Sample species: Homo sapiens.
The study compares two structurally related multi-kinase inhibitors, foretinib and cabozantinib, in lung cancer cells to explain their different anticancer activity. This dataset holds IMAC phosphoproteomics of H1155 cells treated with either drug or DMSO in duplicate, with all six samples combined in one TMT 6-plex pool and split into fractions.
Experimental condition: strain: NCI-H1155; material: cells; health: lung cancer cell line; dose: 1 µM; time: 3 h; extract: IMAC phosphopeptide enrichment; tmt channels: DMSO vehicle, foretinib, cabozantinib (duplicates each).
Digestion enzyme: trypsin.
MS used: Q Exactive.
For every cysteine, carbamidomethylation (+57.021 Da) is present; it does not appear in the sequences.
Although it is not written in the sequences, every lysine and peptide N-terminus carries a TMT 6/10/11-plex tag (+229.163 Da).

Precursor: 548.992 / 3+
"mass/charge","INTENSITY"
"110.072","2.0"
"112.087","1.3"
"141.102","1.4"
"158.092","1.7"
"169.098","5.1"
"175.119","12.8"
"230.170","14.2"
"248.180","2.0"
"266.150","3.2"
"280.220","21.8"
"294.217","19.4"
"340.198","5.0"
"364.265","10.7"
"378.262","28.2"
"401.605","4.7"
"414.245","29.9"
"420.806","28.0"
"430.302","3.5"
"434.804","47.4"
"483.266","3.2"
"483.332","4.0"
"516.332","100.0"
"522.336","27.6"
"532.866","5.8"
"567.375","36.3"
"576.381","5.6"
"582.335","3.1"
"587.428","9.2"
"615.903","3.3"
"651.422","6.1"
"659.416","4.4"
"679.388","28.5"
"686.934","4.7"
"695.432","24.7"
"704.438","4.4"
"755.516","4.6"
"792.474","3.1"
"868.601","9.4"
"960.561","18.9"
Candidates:
* KPALPVS(ph)PAAR, confident
Chemical formula: C66[13C]8H128N17[15N]2O20P | Backbone bonds with an ion: 7 of 10 | Protein's organism: Homo sapiens | Precursor neutral mass: 1643.954 Da
Peak assignments: 112.09 immonium R-NH3, 141.10 int PA-CO, 158.09 y1-NH3, 169.10 int PA, 175.12 y1, 230.17 intact tag, 294.22 b1²⁺, 340.20 y7-H3PO4²⁺, 378.26 b3²⁺, 414.25 y4, 434.80 b4²⁺, 483.27 y5-H3PO4, 483.33 b5²⁺, 516.33 precursor-H3PO4³⁺, 532.87 b6²⁺, 567.38 b7-H3PO4²⁺, 582.34 y6-H3PO4, 587.43 b1, 615.90 b8-H3PO4²⁺, 651.42 b9-H3PO4²⁺, 679.39 y7-H3PO4, 686.93 b10-H3PO4²⁺, 755.52 b3, 792.47 y8-H3PO4, 868.60 b4, 960.56 y10-H3PO4